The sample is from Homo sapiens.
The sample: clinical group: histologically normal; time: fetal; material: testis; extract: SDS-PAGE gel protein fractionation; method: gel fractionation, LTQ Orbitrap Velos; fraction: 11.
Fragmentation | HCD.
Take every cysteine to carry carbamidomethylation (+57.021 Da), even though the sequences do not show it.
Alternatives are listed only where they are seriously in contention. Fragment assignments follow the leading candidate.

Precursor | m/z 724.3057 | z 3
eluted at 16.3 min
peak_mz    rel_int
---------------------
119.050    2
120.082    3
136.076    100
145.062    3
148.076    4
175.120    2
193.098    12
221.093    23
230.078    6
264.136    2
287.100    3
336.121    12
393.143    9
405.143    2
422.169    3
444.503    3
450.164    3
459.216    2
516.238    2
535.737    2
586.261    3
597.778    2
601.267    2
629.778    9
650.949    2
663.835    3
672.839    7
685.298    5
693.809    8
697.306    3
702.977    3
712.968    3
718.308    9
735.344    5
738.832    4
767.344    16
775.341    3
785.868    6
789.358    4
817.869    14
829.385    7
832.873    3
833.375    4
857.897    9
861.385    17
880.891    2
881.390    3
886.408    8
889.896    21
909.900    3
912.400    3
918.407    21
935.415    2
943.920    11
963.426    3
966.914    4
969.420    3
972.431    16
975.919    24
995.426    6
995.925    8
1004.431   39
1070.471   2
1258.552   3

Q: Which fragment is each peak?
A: 516.238 y4 | 775.341 y6 | 912.400 y7 | 969.420 y8 | 1070.471 y9 | 535.737 y9^2 | 586.261 y10^2 | 1258.552 y11 | 629.778 y11^2 | 693.809 y12^2 | 767.344 y13^2 | 817.869 y14^2 | 861.385 y15^2 | 889.896 y16^2 | 918.407 y17^2 | 975.919 y18^2 | 650.949 y18^3 | 1004.431 y19^2 | 221.093 b2 | 336.121 b3 | 393.143 b4 | 450.164 b5 | 597.778 y11-CH4SO^2 | 685.298 y12-NH3^2 | 735.344 y13-CH4SO^2 | 785.868 y14-CH4SO^2 | 829.385 y15-CH4SO^2 | 857.897 y16-CH4SO^2 | 880.891 y16-H2O^2 | 886.408 y17-CH4SO^2 | 909.900 y17-NH3^2 | 943.920 y18-CH4SO^2 | 966.914 y18-H2O^2 | 972.431 y19-CH4SO^2 | 995.426 y19-H2O^2 | 995.925 y19-NH3^2 | 193.098 a2 | 422.169 a5 | 702.977 p-CH4SO^3 | 718.308 p-H2O^3 | 145.062 internal GS | 230.078 internal GDG | 287.100 internal GDGG | 120.082 F immonium | 136.076 Y immonium | 881.390 y16-H2O^2 M+1

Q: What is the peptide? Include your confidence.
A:
1. YGDGGSTFQSTTGHCVHM(+15.99)RG: 0.99